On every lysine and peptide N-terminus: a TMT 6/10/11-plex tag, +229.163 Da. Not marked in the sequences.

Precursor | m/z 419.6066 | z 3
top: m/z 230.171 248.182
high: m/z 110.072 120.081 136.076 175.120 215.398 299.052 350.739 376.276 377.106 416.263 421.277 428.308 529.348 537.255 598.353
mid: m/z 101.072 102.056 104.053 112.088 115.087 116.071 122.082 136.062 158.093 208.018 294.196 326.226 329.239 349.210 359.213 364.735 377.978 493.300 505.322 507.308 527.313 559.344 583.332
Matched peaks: 175.120 y1 +R, 416.263 y3 +IQ, 529.348 y4 +I, 364.735 b5^2, 421.277 b6^2 +I, 158.093 y1-NH3, 527.313 b3-NH3, 598.353 b4-NH3, 101.072 Q immonium, 112.088 R-NH3 immonium, 230.171 cleaved tag
Top hit: RASAIIIQR (0.55)
Neutral mass: 1255.798 Da

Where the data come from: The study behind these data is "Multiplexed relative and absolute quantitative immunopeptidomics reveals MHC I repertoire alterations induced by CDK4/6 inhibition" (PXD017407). The sample material stems from Homo sapiens. The peptides result from digestion with trypsin. Fragmentation: HCD; instrument: Q Exactive HF.